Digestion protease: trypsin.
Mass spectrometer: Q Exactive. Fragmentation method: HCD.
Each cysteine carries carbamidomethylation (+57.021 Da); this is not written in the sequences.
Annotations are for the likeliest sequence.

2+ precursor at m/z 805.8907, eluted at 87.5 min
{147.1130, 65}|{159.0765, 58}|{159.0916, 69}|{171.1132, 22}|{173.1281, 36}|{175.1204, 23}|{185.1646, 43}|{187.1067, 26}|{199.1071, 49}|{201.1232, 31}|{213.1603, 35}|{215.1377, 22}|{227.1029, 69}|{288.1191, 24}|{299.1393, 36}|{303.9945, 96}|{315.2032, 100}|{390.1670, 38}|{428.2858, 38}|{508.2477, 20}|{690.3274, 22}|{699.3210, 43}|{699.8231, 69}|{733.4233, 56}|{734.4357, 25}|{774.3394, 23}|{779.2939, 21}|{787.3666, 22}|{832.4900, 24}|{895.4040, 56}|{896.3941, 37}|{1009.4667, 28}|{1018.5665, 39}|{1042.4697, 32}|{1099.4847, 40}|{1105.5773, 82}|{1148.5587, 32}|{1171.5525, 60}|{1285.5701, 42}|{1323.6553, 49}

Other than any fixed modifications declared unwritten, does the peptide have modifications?
No modifications to list.

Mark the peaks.
147.1130 y1+, 159.0765 b2+, 201.1232 y2-NH3+, 288.1191 b3+, 315.2032 y3+, 428.2858 y4+, 733.4233 y7+, 779.2939 b8+, 832.4900 y8+, 1018.5665 y10+, 1105.5773 y11+, 1323.6553 y13+

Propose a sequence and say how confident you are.
SAESMSDAVSAFLPAK
Posterior probability: 99%

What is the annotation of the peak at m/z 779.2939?
Assignment for m/z 779.2939: b8+, i.e. the first 8 residues (SAESMSDA), charge 1+.